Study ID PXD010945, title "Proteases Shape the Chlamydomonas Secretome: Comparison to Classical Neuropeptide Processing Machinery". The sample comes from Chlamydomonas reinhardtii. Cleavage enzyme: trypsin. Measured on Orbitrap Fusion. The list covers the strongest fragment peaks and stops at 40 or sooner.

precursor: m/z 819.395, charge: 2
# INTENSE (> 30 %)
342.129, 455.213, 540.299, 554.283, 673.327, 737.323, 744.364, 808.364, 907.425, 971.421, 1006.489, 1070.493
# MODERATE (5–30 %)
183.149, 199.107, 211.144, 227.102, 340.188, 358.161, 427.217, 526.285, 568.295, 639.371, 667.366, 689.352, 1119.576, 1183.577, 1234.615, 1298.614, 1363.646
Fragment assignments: [(737.32, "y7"), (808.36, "y8 +A"), (971.42, "y9 +Y"), (1070.49, "y10 +V"), (1183.58, "y11 +L"), (1298.61, "y12 +D"), (211.14, "b2 +LP"), (340.19, "b3 +E"), (455.21, "b4 +D"), (568.30, "b5 +L"), (667.37, "b6 +V"), (673.33, "y7-CH4SO"), (744.36, "y8-CH4SO"), (907.43, "y9-CH4SO"), (1006.49, "y10-CH4SO"), (1119.58, "y11-CH4SO"), (1363.65, "y13-CH4SO"), (183.15, "a2"), (427.22, "a4"), (540.30, "a5"), (639.37, "a6"), (199.11, "internal PE-CO"), (227.10, "internal PE"), (342.13, "internal PED"), (358.16, "internal EDL"), (554.28, "internal PEDLV")]
Match: LPEDLVYAGSAEM(ox)AR
Probability: 99%
Alternative assignments: none in contention
PTMs: oxidation on M13
Molecular formula: C70H112N18O25S
Monoisotopic mass: 1636.7767 Da
Intensity explained: 98%
Cleavages seen: 7 of 14
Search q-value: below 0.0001
Protein: Uncharacterized protein (CHLRE_03g191150v5, A8IRX8)
Residues: 171-185
Taxon: Chlamydomonas reinhardtii